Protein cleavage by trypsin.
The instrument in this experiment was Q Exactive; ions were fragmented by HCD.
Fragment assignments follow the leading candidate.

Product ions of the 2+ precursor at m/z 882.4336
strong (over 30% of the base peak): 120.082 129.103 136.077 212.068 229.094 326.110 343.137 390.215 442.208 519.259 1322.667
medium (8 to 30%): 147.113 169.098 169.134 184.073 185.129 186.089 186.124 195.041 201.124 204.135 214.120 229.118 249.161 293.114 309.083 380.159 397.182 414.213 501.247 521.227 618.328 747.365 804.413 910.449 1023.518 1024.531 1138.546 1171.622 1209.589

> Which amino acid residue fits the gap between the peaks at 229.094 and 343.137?
For a gap of 114.043, the match is asparagine (N), with residue mass 114.043.

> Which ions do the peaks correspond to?
y1 = 147.113; y2 = 204.135; y3 = 390.215; y4 = 519.259; y5 = 618.328; y6 = 747.365; y8 = 1023.518; y9 = 1138.546; y10 = 1209.589; y11 = 1322.667; b2 = 229.094; b3 = 343.137; b4 = 442.208; y1-18 = 129.103; y2-18 = 186.124; y4-18 = 501.247; b2-17 = 212.068; b3-17 = 326.110; a4 = 414.213; int. LA = 185.129; int. DL-28 = 201.124; int. NV = 214.120; int. DL = 229.118; int. YE = 293.114; int. DLYE = 521.227; imm. Y = 136.077

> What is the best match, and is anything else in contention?
1. NNNVLADLYEVEWGK, 0.99

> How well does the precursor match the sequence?
Calculated m/z: 882.4336; error: 0.0 ppm.

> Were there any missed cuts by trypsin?
Count: 0.